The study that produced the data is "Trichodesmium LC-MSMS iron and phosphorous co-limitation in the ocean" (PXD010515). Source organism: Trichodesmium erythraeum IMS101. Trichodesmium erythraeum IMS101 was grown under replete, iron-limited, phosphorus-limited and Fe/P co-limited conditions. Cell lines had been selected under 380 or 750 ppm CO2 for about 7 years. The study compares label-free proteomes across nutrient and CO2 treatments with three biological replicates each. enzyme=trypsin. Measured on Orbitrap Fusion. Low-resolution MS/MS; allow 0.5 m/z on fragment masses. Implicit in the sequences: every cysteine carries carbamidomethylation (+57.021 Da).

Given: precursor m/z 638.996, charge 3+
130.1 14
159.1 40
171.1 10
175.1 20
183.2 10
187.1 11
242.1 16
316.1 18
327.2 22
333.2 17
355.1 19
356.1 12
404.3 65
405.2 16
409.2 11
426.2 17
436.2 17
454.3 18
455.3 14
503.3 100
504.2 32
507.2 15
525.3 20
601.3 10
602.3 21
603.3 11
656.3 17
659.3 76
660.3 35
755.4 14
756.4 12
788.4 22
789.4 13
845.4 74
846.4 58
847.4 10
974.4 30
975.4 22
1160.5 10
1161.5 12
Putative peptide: SGPLVAMVWEGEGVVASAR
Reliability: 0.99
PTMs: none; Elemental formula: C84H135N23O26S; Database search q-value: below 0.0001; Source protein: Nucleoside diphosphate kinase (ndk, Q116S1); Observed mass: 1913.966 Da; Order taken from the database: S1-P3, S17-A18
Explained peaks:
130.1 14 n/a
159.1 40 immonium W
171.1 10 n/a
175.1 20 y(1)
183.2 10 n/a
187.1 11 n/a
242.1 16 b(3)
316.1 18 y(3)-NH3
327.2 22 a(4)
333.2 17 y(3)
355.1 19 b(4)
356.1 12 n/a
404.3 65 y(4)
405.2 16 y(4) isotope
409.2 11 n/a
426.2 17 a(5)
436.2 17 b(5)-H2O
454.3 18 b(5)
455.3 14 n/a
503.3 100 y(5)
504.2 32 y(5) isotope
507.2 15 b(6)-H2O
525.3 20 b(6)
601.3 10 n/a
602.3 21 y(6)
603.3 11 y(6) isotope
656.3 17 b(7)
659.3 76 y(7)
660.3 35 y(7) isotope
755.4 14 b(8)
756.4 12 n/a
788.4 22 y(8)
789.4 13 y(8) isotope
845.4 74 y(9)
846.4 58 n/a
847.4 10 n/a
974.4 30 y(10)
975.4 22 y(10) isotope
1160.5 10 y(11)
1161.5 12 n/a